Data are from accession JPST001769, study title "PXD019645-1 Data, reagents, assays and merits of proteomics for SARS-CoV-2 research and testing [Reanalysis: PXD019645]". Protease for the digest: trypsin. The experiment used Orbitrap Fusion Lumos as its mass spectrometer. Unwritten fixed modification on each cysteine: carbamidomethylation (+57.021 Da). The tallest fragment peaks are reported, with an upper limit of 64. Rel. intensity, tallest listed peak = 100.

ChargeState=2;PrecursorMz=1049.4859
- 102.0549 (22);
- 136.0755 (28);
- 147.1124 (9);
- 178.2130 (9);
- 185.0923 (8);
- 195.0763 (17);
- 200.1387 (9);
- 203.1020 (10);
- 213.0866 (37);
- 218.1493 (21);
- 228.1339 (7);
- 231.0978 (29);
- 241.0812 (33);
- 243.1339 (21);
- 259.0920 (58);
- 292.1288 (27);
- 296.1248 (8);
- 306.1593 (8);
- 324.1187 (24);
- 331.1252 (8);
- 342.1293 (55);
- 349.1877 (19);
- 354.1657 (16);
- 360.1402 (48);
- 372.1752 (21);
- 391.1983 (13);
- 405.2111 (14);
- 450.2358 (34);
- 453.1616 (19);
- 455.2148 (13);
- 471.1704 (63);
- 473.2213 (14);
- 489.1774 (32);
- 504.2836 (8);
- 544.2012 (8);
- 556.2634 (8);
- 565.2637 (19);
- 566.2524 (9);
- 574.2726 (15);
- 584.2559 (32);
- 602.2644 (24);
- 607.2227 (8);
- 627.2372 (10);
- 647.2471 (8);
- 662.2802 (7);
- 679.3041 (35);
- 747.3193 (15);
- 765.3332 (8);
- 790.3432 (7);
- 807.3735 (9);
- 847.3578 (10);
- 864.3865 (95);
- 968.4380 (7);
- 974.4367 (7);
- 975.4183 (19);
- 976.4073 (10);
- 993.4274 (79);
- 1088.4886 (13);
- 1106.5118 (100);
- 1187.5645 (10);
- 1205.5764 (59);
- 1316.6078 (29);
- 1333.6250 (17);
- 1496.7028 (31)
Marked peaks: {"y1": 147.1124, "y2": 218.1493, "y3": 349.1877, "y4": 450.2358, "y5": 565.2637, "y6": 679.3041, "y7": 807.3735, "y8": 864.3865, "y9": 993.4274, "y10": 1106.5118, "y11": 1205.5764, "y12": 1333.6250, "y13": 1496.7028, "b2": 231.0978, "b3": 360.1402, "b4": 489.1774, "b5": 602.2644, "b6": 765.3332, "y2-H2O": 200.1387, "y6-NH3": 662.2802, "y7-NH3": 790.3432, "y8-NH3": 847.3578, "y9-NH3": 976.4073, "y10-H2O": 1088.4886, "y11-H2O": 1187.5645, "y12-NH3": 1316.6078, "b2-H2O": 213.0866, "b3-H2O": 342.1293, "b4-H2O": 471.1704, "b5-H2O": 584.2559, "b6-H2O": 747.3193, "b8-H2O": 974.4367, "b8-NH3": 975.4183, "a1": 102.0549, "a2": 203.1020, "a5": 574.2726, "internal QV": 228.1339, "internal EE-H2O": 241.0812, "internal EL": 243.1339, "internal EE": 259.0920, "internal YQ": 292.1288, "internal NDT": 331.1252, "internal EEL-H2O": 354.1657, "internal EEL": 372.1752, "internal YQV": 391.1983, "internal LYQ": 405.2111, "internal TEEL": 473.2213, "internal LYQV": 504.2836, "Imm-Y": 136.0755}
Candidates, best first:
1. ETEELYQVIEGQNDTMAK, 99%
Matched intensity: 89% | Backbone bonds with an ion: 16 of 17 | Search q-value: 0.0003 | Observed mass: 2096.957 Da